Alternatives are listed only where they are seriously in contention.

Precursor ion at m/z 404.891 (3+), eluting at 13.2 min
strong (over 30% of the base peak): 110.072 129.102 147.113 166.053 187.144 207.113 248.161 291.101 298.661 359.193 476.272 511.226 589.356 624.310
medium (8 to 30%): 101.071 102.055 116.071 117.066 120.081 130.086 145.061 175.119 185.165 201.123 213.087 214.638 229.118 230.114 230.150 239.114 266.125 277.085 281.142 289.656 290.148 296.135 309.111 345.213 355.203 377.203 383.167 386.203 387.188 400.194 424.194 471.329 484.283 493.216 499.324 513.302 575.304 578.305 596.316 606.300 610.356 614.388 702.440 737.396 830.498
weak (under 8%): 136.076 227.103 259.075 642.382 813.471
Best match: SGTHQIIVETK - 0.50; SGTHQILVETK - 0.50
Leucine and isoleucine cannot be told apart here.
Peak assignments for the first candidate:
248.161: y2
129.102: y1-H2O
476.272: y4
359.193: y3-H2O
147.113: y1
624.310: b6
110.072: imm H
511.226: b5
589.356: y5
130.086: y1-NH3
377.203: y3
116.071: y2-NH3++
117.066: a2
229.118: internal VE
230.150: y2-H2O
606.300: b6-H2O
145.061: b2
239.114: internal TH
201.123: internal VE-CO
102.055: imm E
101.071: imm Q
383.167: b4
702.440: y6
830.498: y7
493.216: b5-H2O
737.396: b7
296.135: internal GTH
484.283: y8++
266.125: internal HQ
596.316: a6
424.194: internal GTHQ
813.471: y7-NH3

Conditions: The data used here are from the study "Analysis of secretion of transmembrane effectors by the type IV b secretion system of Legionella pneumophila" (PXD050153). The analysed material came from Legionella pneumophila. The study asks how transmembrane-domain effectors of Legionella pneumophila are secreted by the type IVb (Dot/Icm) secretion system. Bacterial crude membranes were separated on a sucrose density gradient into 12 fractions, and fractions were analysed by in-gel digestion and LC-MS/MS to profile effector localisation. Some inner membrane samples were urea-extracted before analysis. The digestion used trypsin. Spectra were acquired by HCD fragmentation; the instrument was Q Exactive.